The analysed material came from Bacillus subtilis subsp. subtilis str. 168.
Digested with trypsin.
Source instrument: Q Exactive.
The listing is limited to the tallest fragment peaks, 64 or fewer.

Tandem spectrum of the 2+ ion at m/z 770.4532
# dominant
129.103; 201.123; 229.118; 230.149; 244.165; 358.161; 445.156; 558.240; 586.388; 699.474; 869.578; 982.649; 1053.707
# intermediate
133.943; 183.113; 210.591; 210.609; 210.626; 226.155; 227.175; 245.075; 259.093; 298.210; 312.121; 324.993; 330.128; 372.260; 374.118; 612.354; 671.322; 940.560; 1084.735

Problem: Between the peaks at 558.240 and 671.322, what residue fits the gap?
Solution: Observed 113.082, residue mass 113.084, matched to leucine or isoleucine (L/I).

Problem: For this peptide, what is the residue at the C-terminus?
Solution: K (lysine).

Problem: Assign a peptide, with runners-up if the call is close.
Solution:
1. LDEEALVAILTKPK [firm]

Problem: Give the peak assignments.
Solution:
- 244.165: y(2)
- 372.260: y(3)
- 586.388: y(5)
- 699.474: y(6)
- 869.578: y(8)
- 1053.707: y(10)
- 229.118: b(2)
- 358.161: b(3)
- 558.240: b(5)
- 671.322: b(6)
- 129.103: y(1)-H2O
- 226.155: y(2)-H2O
- 201.123: a(2)
- 227.175: IL internal
- 230.149: TK internal
- 245.075: DE internal
- 259.093: EE internal
- 298.210: AIL internal
- 312.121: EEA-H2O internal
- 330.128: EEA internal
- 374.118: DEE internal
- 445.156: DEEA internal

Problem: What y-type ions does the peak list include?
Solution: y2, y3, y5, y6, y8 and y10.